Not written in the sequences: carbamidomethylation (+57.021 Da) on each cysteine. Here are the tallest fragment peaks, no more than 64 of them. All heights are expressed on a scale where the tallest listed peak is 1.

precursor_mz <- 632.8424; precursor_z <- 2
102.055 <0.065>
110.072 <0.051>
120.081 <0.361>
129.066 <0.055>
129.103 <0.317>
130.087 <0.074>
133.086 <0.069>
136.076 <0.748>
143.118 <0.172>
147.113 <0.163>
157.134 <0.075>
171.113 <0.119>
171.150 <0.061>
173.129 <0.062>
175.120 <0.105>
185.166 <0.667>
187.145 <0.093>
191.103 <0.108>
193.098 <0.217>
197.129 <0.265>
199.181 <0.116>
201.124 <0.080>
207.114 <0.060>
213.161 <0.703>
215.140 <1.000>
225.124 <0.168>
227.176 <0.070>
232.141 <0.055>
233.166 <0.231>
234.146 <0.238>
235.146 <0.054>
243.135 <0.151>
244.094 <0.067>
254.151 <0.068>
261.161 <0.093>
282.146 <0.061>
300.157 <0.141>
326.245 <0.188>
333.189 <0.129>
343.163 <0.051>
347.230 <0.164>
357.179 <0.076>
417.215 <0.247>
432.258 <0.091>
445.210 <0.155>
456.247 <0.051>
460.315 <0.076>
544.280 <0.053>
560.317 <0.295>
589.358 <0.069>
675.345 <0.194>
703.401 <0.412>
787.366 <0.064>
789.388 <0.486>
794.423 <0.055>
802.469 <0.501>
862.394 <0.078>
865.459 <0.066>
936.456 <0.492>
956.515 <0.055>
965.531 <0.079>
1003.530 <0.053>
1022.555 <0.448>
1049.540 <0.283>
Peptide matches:
1. EIGYVNEIISK [50%]
2. EIGYVNEILSK [50%]
Neutral mass: 1263.670 Da
Matched peaks for the first candidate: a1 102.06, y1-H2O 129.10, y1-NH3 130.09, imm(Y) 136.08, y1 147.11, a2 215.14, b2-H2O 225.12, y2 234.15, b2 243.14, b3-H2O 282.15, b3 300.16, VNE internal 343.16, y3 347.23, NEI internal 357.18, b4-H2O 445.21, VNEI internal 456.25, y4 460.32, b5-H2O 544.28, y5 589.36, y6 703.40, b7-H2O 787.37, y7 802.47, y8 965.53, y9 1022.56

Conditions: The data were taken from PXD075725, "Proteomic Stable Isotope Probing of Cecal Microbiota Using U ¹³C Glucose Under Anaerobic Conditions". Recorded for this sample: organism: mouse cecal microbiota; treatment: 100% U-13C glucose labelling; medium: deoxygenated M9 medium with 0.3 g/L sodium thioglycolate; setting: anaerobic incubation. The enzyme used for digestion was trypsin. Recorded with HCD fragmentation (instrument: Orbitrap Fusion Lumos).